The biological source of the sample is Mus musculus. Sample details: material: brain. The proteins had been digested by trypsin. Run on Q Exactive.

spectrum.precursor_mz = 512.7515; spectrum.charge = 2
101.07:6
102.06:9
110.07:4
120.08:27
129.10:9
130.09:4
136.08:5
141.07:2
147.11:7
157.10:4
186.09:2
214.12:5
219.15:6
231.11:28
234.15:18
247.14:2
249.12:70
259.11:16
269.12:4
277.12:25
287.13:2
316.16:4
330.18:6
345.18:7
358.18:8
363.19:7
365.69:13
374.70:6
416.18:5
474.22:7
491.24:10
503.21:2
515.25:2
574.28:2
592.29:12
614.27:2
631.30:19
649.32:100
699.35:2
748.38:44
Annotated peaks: 147.11 -> y1, 234.15 -> y2, 363.19 -> y3, 491.24 -> y4, 592.29 -> y5, 649.32 -> y6, 748.38 -> y7, 374.70 -> y7^2+, 277.12 -> b2, 129.10 -> y1-18, 130.09 -> y1-17, 345.18 -> y3-18, 474.22 -> y4-17, 574.28 -> y5-18, 631.30 -> y6-18, 316.16 -> y6-18^2+, 365.69 -> y7-18^2+, 259.11 -> b2-18, 358.18 -> b3-18, 102.06 -> a1, 249.12 -> a2, 157.10 -> internal-VG, 219.15 -> internal-FV-28, 247.14 -> internal-FV, 269.12 -> internal-GTQ-18, 287.13 -> internal-GTQ, 416.18 -> internal-GTQE, 101.07 -> imm. Q, 120.08 -> imm. F
Proposed sequence: EFVGTQESK
Posterior probability: 99%
Monoisotopic mass: 1023.4873 Da
Matched intensity: 88%
Cleavages seen: 7 of 8
Source protein: Echinoderm microtubule-associated protein-like 6 (Eml6, Q5SQM0)
Position in protein: 1269-1277
Order not shown by the fragments: E1-F2